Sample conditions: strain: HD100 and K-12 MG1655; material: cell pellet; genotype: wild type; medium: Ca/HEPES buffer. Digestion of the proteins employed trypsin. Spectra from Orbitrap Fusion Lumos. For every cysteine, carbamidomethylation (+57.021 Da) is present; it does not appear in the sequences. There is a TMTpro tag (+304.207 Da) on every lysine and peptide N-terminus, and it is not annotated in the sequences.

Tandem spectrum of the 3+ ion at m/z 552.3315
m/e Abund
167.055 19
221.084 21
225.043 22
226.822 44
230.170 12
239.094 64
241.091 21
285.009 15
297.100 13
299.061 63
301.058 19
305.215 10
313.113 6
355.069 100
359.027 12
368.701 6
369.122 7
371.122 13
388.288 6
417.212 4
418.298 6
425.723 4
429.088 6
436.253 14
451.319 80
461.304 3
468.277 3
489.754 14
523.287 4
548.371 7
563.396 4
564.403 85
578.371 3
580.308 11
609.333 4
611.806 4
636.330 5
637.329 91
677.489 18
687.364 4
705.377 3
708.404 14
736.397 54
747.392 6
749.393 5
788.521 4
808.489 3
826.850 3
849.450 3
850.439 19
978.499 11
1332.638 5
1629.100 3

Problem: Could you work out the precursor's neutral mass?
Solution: (m/z − 1.00728) × 3 = 1653.973 Da.

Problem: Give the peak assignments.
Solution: whole tag = 305.22; b1 = 436.25; y1 = 451.32; b2 = 523.29; y2 = 564.40; b3 = 580.31; a4 = 609.33; b4 = 637.33; y3 = 677.49; a5 = 708.40; b5 = 736.40; y4-NH3 = 788.52; b6 = 850.44; b7 = 978.50

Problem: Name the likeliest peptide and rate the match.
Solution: MSGGVNQLLK
Confidence: very high, 99%

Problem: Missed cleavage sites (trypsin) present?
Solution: Zero.

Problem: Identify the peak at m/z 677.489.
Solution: The ion observed at m/z 677.489 is y3. It represents the last 3 residues (LLK), charge 1+.